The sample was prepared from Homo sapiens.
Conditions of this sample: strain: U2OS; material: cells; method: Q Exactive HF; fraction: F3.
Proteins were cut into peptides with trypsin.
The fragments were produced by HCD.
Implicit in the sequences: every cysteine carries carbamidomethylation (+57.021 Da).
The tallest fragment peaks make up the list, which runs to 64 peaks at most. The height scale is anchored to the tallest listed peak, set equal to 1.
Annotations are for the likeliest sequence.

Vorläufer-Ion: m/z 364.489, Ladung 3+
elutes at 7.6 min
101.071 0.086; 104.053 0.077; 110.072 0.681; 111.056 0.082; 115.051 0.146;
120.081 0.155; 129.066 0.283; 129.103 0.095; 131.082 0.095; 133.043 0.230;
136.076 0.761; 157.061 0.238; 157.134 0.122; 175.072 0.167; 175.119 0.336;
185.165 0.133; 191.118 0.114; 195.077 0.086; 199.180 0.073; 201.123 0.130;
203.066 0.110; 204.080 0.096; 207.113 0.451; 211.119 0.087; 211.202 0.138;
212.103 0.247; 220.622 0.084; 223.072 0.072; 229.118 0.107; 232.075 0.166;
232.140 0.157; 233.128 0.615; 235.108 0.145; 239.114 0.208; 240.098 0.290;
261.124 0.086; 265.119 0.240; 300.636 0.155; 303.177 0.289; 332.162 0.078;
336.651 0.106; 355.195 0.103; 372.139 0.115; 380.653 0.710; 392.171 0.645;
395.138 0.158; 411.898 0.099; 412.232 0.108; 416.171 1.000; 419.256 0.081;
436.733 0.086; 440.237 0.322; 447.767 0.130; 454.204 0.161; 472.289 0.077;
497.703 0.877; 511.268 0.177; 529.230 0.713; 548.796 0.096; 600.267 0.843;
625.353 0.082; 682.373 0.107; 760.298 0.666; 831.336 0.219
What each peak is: 110.072 [Imm-H], 133.043 [Imm-C(cam)], 136.076 [Imm-Y], 175.119 [y1+], 204.080 [internal AC-CO], 207.113 [internal YA-CO], 232.075 [internal AC], 232.140 [y2+], 233.128 [a2+], 235.108 [internal YA], 261.124 [b2+], 265.119 [y4++], 300.636 [y5++], 332.162 [b3+], 372.139 [y6-NH3++], 380.653 [y6++], 392.171 [y3+], 395.138 [internal YAC], 416.171 [y7++], 497.703 [y8++], 529.230 [y4+], 600.267 [y5+], 760.298 [y6+], 831.336 [y7+]
Hits:
#1 PYACAHCGR (firm, 99%)
Modifications: only the fixed ones
Elemental formula: C44H66N16O13S2
Calculated mass: 1090.4437 Da
Matched intensity: 65%
Backbone bonds with an ion: 8 of 8
Species: Homo sapiens
Neutral mass: 1090.445 Da